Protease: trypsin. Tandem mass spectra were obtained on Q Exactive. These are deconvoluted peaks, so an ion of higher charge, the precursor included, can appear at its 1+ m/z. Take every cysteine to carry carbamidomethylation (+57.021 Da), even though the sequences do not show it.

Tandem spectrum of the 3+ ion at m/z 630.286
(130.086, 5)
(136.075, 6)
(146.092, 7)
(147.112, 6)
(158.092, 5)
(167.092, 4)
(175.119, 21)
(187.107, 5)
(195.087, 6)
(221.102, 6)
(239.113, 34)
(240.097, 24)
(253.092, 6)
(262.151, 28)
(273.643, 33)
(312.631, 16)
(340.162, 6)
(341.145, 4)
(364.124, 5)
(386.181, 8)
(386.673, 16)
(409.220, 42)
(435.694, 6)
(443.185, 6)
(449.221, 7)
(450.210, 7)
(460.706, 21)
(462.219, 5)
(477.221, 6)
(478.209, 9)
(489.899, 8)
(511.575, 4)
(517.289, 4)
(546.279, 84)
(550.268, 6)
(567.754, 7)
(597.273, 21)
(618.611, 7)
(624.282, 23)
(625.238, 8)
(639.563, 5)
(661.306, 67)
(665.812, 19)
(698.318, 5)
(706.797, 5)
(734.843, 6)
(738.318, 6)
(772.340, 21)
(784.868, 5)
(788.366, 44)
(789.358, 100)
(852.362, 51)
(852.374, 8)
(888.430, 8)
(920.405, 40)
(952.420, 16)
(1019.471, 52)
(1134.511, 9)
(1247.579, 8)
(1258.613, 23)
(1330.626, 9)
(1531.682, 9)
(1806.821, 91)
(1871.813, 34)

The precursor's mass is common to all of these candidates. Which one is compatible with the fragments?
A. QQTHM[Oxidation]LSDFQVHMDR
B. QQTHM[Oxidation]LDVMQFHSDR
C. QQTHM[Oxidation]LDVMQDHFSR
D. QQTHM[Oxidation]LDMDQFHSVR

Pick C, QQTHM[Oxidation]LDVMQDHFSR.

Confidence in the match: almost certain, 99%
Fragment matches: y1-17 = 158.092, y1 = 175.119, b2-18 = 239.113, b2-17 = 240.097, internal DH = 253.092, y2 = 262.151, y4^2 = 273.643, b5-18^2 = 312.631, b3-18 = 340.162, b3-17 = 341.145, y6-18^2 = 386.181, y6-17^2 = 386.673, y3 = 409.220, b7^2 = 435.694, y7^2 = 460.706, b4-18 = 477.221, b4-17 = 478.209, y4 = 546.279, y9^2 = 567.754, precursor-18^3 = 624.282, b5-17 = 625.238, y5 = 661.306, b6-17 = 738.318, y6-17 = 772.340, y6 = 789.358, b7-18 = 852.362, y7 = 920.405, b8-17 = 952.420, y8 = 1019.471, y9 = 1134.511, y10 = 1247.579, y11-64 = 1330.626, y12 = 1531.682